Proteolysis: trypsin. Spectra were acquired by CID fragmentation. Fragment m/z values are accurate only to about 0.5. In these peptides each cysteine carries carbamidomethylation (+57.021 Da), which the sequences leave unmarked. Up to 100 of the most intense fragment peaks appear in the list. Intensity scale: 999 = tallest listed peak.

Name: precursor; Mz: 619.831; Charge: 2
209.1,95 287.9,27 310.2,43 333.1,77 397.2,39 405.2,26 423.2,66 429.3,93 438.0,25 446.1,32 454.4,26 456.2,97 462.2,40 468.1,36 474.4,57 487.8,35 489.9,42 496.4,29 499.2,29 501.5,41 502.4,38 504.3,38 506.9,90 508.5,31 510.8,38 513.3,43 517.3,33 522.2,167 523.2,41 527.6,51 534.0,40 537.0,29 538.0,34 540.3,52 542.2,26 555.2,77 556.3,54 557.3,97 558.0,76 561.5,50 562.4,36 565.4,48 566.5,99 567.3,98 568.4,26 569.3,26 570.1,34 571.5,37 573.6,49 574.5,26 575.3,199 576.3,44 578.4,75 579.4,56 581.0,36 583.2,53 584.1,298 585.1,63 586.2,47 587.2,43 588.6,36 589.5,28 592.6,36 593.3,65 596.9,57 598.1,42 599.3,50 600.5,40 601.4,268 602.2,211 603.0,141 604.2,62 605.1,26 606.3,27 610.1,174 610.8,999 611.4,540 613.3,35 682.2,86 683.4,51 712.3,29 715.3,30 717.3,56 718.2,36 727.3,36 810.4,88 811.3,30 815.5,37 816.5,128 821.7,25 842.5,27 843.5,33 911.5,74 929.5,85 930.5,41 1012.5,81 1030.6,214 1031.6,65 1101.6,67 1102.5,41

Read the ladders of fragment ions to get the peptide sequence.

The precursor at m/z 619.831, charge 2+, has a neutral mass of 1237.647 Da.

Start at 19.018 (water plus a proton) and follow the y series from the C-terminus:
y(n) 429.3: +410.3 = a gap (residues unknown)
y(n) 557.3: +128.0 = K/Q
y(n) 717.3: +160.0 = C(+57.02)
y(n) 816.5: +99.2 = V
y(n) 929.5: +113.0 = L/I
y(n) 1030.6: +101.1 = T
y(n) 1101.6: +71.0 = A
Intact peptide (MH+) less the final y ion: 137.1 = H

b series, reading in from the N-terminus, initial value a proton (1.007):
b2 209.1: +208.1 = a gap that could be A + H
b3 310.2: +101.1 = T
b4 423.2: +113.0 = L/I
b5 522.2: +99.0 = V
b6 682.2: +160.0 = C(+57.02)
b7 810.4: +128.2 = K/Q
Difference between MH+ less water and the last b ion: 410.2 = a gap (residues unknown)

What the steps support is HATLVC(K/Q)<410.3>; they leave the rest open. Each L may be isoleucine.

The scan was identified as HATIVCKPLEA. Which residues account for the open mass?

Gap 410.3 -> PLEA (410.217)
The whole peptide comes to 1237.649 Da, against 1237.647 measured.

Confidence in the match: firm
Ion assignments: p-H2O++ (610.8), y_9 (1030.6), b_10++ (575.3), b_5 (522.2), y_7 (816.5), y_5 (557.3), y_8-H2O++ (456.2), b_2 (209.1), y_4 (429.3), y_9-H2O++ (506.9), b_7 (810.4), b_6 (682.2), y_8 (929.5), y_9-H2O (1012.5), y_8-H2O (911.5), y_10 (1101.6), b_4 (423.2), y_9 M+1 (1031.6), y_6 (717.3), b_3 (310.2), y_8 M+1 (930.5), y_10 M+1 (1102.5), b_5 M+1 (523.2), b_5-H2O (504.3), b_7 M+1 (811.3), b_4-H2O (405.2)